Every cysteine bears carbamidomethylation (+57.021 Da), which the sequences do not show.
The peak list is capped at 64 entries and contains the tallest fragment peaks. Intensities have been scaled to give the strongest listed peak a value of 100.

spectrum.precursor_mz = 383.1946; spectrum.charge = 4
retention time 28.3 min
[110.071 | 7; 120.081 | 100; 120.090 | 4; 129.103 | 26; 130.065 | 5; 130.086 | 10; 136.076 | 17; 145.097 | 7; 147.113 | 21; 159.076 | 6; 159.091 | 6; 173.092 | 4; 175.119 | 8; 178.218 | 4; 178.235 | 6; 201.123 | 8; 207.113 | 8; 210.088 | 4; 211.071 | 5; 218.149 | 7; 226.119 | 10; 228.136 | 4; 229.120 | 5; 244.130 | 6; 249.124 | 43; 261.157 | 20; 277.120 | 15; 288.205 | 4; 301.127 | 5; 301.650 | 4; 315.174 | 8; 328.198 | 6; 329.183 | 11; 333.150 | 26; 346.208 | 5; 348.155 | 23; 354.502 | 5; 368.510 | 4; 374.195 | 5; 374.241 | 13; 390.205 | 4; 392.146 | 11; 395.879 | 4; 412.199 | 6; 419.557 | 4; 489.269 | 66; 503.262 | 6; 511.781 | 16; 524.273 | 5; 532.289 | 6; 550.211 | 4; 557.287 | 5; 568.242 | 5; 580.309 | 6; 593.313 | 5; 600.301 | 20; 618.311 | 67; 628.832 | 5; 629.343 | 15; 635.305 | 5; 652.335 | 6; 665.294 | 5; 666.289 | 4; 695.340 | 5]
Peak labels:
immonium H 110.071
y1-H2O 129.103
y1-NH3 130.086
immonium Y 136.076
y1 147.113
immonium W 159.091
y2-NH3 201.123
y2 218.149
y5++ 315.174
y3-H2O 328.198
y3-NH3 329.183
y3 346.208
y9+++ 395.879
internal-QPW 412.199
y10+++ 419.557
y8++ 511.781
y4 532.289
internal-YHKQ 557.287
y9++ 593.313
y10++ 628.832
y5 629.343
Best hit: DGTAYHKQPWQAK
Certainty: 99%
Molecular formula: C69H100N20O20
Bonds covered: 8 of 12
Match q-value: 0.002
Observed mass: 1528.749 Da
Residues the ladder does not order: D1-T3, H6-Q8

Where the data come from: Digestion protease: trypsin. Which instrument and fragmentation? Orbitrap Fusion Lumos and HCD.